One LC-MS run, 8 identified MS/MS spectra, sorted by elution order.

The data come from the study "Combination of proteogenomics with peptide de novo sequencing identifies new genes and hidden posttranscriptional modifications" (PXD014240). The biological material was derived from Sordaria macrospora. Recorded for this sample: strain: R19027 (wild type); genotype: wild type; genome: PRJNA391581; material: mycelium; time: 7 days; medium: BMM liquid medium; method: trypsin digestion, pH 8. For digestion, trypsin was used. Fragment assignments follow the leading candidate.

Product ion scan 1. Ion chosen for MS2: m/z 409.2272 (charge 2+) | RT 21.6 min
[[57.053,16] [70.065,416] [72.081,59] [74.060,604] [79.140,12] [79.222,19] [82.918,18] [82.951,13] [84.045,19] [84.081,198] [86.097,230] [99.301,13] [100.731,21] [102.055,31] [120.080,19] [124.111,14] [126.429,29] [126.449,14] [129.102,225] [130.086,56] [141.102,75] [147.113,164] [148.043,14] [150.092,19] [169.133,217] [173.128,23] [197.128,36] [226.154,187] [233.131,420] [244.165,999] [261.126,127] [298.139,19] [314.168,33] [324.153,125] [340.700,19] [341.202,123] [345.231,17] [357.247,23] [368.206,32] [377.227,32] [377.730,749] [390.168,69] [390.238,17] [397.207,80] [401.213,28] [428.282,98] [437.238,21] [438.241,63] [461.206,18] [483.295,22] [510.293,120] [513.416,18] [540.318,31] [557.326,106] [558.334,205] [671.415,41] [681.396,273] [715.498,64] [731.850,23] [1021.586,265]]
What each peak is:
y1 147.113
y2 244.165
y3 357.247
y4 428.282
y5 557.326
b2 261.126
b3 390.168
b4 461.206
y1-H2O 129.102
y1-NH3 130.086
y2-H2O 226.154
b2-CH4SO 197.128
b4-CH4SO 397.207
b5-CH4SO 510.293
a2 233.131
p-CH4SO(2+) 377.227
internal LEA 314.168
immonium P 70.065
immonium E-H2O 84.045
immonium K-NH3 84.081
immonium L/I 86.097
immonium E 102.055
Suggested sequence: M(+15.99)LEALPK
Estimated probability: 99%
Organism: Sordaria macrospora; Neutral mass: 816.440 Da

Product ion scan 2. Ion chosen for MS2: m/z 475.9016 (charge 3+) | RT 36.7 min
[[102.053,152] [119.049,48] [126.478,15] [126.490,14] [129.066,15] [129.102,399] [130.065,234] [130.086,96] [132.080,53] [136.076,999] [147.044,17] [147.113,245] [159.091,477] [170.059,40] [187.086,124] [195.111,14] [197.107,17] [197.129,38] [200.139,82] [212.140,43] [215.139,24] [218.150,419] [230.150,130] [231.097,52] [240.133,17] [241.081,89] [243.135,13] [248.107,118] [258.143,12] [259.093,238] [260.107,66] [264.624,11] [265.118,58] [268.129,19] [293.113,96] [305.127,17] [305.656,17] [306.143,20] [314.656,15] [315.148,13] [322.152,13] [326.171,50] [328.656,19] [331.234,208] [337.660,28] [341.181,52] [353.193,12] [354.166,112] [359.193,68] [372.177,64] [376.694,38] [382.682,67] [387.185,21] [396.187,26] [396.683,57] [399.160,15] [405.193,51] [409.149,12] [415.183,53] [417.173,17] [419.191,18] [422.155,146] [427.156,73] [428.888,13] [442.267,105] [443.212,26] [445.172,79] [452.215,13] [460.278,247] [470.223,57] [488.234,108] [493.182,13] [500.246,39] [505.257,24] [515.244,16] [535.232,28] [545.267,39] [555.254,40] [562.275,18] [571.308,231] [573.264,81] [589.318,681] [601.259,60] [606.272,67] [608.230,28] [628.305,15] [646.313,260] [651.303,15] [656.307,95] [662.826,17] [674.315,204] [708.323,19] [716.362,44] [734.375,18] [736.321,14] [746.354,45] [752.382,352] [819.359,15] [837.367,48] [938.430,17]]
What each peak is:
y1 147.113
y2 218.150
y3 331.234
y4 460.278
y5 589.318
y6 752.382
y6(2+) 376.694
y10(2+) 662.826
b2 230.150
b3 359.193
b4 488.234
b5 674.315
b5(2+) 337.660
b6 837.367
b6(2+) 419.191
y1-H2O 129.102
y1-NH3 130.086
y2-H2O 200.139
y4-H2O 442.267
y5-H2O 571.308
y6-H2O 734.375
b2-H2O 212.140
b3-H2O 341.181
b5-H2O 656.307
b5-H2O(2+) 328.656
b6-H2O 819.359
p-NH3(3+) 470.223
internal EI-CO 215.139
internal EE-CO 231.097
internal KE-H2O 240.133
internal EE-H2O 241.081
internal EI 243.135
internal KE 258.143
internal EE 259.093
internal YE-CO 265.118
internal YE 293.113
internal EEI-H2O 354.166
internal EEI 372.177
internal KEE 387.185
internal YEE 422.155
internal EEIA 443.212
internal EEW 445.172
internal KEEW 573.264
internal EEWY 608.230
immonium E 102.053
immonium Y 136.076
immonium W 159.091
Suggested sequence: TKEEWYEEIAK
Estimated probability: 99%
Organism: Sordaria macrospora; Neutral mass: 1424.683 Da

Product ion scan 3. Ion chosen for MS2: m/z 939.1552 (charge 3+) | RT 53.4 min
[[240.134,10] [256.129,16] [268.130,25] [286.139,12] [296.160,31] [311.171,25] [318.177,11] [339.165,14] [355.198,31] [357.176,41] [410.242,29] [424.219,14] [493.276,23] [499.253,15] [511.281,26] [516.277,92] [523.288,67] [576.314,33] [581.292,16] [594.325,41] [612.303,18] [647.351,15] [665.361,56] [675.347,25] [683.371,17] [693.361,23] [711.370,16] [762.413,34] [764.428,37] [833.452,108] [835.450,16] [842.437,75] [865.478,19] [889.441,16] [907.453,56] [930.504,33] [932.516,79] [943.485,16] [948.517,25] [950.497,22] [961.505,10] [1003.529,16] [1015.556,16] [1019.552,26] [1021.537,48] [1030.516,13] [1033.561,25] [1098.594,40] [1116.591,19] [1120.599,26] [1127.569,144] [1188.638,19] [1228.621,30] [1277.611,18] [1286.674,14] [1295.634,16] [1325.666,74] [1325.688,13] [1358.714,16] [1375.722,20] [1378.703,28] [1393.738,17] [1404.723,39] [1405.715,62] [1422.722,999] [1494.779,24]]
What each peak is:
y3 318.177
y5 516.277
y8 842.437
y9 943.485
y10 1030.516
y11 1127.569
y12 1228.621
y13 1325.666
y14 1422.722
b3 286.139
b4 357.176
b7 612.303
b8 711.370
b11 950.497
b12 1021.537
b13 1120.599
b16 1393.738
y5-NH3 499.253
y14-H2O 1404.723
y14-NH3 1405.715
y18-NH3(2+) 889.441
b3-H2O 268.130
b4-H2O 339.165
b8-H2O 693.361
b12-H2O 1003.529
b16-H2O 1375.722
a8 683.371
internal PAA 240.134
internal APS 256.129
internal PPT 296.160
internal PAAA 311.171
internal PSAV 355.198
internal PAAAV 410.242
internal PTQP 424.219
internal PAPSAV 523.288
internal PPTPST 581.292
Suggested sequence: STPAPSAVPAAAVTTAPPTPSTPTQPTGNK
Estimated probability: 99%
Organism: Sordaria macrospora; Neutral mass: 2814.444 Da

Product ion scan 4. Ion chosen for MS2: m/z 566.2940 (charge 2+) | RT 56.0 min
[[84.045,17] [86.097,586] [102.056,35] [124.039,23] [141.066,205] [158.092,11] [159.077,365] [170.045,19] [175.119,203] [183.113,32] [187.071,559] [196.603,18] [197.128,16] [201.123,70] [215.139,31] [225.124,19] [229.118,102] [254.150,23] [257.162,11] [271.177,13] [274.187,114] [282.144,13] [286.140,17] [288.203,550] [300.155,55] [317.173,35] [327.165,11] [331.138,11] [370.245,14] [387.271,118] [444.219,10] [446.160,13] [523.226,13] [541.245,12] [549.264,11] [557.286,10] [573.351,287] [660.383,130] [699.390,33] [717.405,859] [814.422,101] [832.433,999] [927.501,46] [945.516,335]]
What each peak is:
y1 175.119
y2 274.187
y3 387.271
y4 573.351
y5 660.383
y6 717.405
y7 832.433
y8 945.516
b2 187.071
b3 300.155
y1-NH3 158.092
y2-NH3 257.162
y3-NH3 370.245
y6-H2O 699.390
y7-H2O 814.422
y8-H2O 927.501
b3-H2O 282.144
a2 159.077
p-H2O(2+) 557.286
internal LD-CO 201.123
internal LD 229.118
internal LDG 286.140
internal GSW 331.138
immonium E-H2O 84.045
immonium L/I 86.097
immonium E 102.056
Suggested sequence: GELDGSWLVR
Estimated probability: 99%
Organism: Sordaria macrospora; Neutral mass: 1130.573 Da

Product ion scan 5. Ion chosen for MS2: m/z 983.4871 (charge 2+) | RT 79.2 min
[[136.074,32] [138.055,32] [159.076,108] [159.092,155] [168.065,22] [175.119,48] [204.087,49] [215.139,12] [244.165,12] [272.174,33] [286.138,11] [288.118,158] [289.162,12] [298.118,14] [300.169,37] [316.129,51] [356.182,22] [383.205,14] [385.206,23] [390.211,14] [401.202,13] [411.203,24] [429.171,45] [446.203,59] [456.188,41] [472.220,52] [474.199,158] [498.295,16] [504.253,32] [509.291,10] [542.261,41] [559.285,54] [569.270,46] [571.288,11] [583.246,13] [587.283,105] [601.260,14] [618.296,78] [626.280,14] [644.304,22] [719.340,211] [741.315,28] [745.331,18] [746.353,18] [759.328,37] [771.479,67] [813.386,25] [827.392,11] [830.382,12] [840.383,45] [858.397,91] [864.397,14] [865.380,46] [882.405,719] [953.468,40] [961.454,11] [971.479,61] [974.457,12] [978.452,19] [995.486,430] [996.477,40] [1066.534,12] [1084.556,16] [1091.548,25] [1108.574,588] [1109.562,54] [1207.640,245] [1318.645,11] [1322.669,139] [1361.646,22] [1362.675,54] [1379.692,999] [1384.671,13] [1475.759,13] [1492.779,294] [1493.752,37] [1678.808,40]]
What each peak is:
y1 175.119
y2 289.162
y3 390.211
y4 504.253
y5 618.296
y6 719.340
y7 882.405
y8 995.486
y9 1108.574
y10 1207.640
y11 1322.669
y12 1379.692
y13 1492.779
b2 159.076
b3 288.118
b4 474.199
b5 587.283
b6 644.304
b7 759.328
b8 858.397
b9 971.479
b10 1084.556
y5-NH3 601.260
y7-H2O 864.397
y7-NH3 865.380
y8-NH3 978.452
y9-NH3 1091.548
y12-NH3 1362.675
y13-NH3 1475.759
b4-H2O 456.188
b5-H2O 569.270
b7-H2O 741.315
b8-H2O 840.383
b9-H2O 953.468
a4 446.203
a5 559.285
internal WL-CO 272.174
internal LGD 286.138
internal EW-H2O 298.118
internal WL 300.169
internal EW 316.129
internal LGDV 385.206
internal WLGD 472.220
immonium Y 136.074
immonium W 159.092
Suggested sequence: SAEWLGDVLIYTNNTNR
Estimated probability: 99%
Organism: Sordaria macrospora; Neutral mass: 1964.960 Da

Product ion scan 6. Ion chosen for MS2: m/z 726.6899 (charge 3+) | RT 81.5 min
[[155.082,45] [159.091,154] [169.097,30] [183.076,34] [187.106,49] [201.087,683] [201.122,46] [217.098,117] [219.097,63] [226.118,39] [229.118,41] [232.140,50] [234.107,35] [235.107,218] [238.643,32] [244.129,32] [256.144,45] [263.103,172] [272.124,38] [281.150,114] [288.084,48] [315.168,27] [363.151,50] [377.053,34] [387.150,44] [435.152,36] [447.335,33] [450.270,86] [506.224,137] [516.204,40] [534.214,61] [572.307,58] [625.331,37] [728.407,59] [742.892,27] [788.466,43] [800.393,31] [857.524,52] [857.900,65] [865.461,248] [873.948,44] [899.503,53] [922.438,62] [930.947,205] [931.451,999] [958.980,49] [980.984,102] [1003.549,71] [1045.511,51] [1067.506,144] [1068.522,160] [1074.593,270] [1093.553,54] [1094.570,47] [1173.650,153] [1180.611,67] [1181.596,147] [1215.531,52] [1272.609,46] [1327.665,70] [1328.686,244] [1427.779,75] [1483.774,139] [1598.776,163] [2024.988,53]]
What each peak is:
y2 219.097
b2 263.103
b4 435.152
b5 534.214
b16(2+) 930.947
y2-H2O 201.087
b5-H2O 516.204
b16-NH3(2+) 922.438
a2 235.107
a5 506.224
internal DGV 272.124
internal DDG 288.084
internal DDGV 387.150
internal PVFLD 572.307
Suggested sequence: FDDGVFLSDHRPVFLDVEA
Estimated probability: 90%
Organism: Sordaria macrospora; Neutral mass: 2177.048 Da

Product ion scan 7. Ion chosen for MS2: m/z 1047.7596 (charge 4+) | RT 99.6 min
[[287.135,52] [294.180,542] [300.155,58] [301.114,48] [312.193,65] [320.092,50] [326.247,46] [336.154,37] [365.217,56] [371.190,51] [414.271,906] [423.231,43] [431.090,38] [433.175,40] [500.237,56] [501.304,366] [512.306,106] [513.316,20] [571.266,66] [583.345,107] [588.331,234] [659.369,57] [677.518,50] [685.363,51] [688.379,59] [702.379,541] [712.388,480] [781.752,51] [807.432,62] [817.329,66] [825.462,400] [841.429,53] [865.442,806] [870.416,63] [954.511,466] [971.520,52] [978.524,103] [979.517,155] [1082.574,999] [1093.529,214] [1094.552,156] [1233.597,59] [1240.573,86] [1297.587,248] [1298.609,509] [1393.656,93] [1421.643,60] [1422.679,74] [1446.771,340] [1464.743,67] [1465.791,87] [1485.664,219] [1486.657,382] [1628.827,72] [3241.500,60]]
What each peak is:
y4 414.271
y5 501.304
y6 588.331
y7 702.379
y8 865.442
y9 978.524
y11 1240.573
y14 1485.664
b3 326.247
b5 512.306
b6 583.345
b7 712.388
b8 825.462
b9 954.511
b10 1082.574
b14-H2O 1446.771
internal TGQ 287.135
internal PIT-H2O 294.180
internal LGE 300.155
internal PIT 312.193
internal GM(+15.99)D 320.092
internal TAY 336.154
internal IEQ 371.190
internal GM(+15.99)DL 433.175
internal EIEQ 500.237
y14+i 1486.657
Suggested sequence: VLLGEAEIEQPITAYIFTGQGSQEQGMGM(+15.99)DLYNSSPVAK
Estimated probability: 90%
Organism: Sordaria macrospora; Neutral mass: 4187.009 Da

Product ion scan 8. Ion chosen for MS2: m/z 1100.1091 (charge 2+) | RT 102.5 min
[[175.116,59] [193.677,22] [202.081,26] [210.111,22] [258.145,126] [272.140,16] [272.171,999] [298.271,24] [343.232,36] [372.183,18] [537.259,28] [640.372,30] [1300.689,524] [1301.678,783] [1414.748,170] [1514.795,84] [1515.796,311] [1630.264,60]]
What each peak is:
y1 175.116
y2 272.171
y11 1300.689
b3 258.145
internal SN 202.081
Suggested sequence: SLGISNITLPELQYLVADPR
Estimated probability: 90%
Organism: Sordaria macrospora; Neutral mass: 2198.204 Da